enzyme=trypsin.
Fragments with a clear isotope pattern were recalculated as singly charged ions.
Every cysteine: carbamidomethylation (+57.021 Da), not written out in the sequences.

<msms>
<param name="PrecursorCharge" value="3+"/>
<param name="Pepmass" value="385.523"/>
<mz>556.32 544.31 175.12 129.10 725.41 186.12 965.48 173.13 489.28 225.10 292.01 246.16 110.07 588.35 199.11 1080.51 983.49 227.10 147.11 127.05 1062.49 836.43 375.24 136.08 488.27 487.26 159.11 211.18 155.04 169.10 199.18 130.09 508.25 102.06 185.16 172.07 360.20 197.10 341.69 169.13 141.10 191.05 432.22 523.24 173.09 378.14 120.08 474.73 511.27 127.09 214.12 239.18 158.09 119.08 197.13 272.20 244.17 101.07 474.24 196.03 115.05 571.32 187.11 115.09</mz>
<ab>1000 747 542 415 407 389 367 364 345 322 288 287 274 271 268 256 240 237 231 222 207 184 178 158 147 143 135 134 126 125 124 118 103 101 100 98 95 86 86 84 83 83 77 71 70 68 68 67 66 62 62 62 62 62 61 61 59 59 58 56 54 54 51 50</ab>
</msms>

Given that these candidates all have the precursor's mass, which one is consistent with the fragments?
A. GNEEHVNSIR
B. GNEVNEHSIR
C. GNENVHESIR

A, sequence GNEEHVNSIR. Matches among the b and y ions: 7 for A, 4 for B and 4 for C.

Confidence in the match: 99%
Peak annotations:
| m/z | ion |
|---|---|
| 102.06 | immonium E |
| 110.07 | immonium H |
| 155.04 | b2-NH3 |
| 158.09 | y1-NH3 |
| 172.07 | b2 |
| 175.12 | y1 |
| 375.24 | y3 |
| 489.28 | y4 |
| 571.32 | y5-NH3 |
| 588.35 | y5 |
| 725.41 | y6 |
| 836.43 | y7-H2O |
| 965.48 | y8-H2O |
| 983.49 | y8 |
| 1080.51 | y9-NH3 |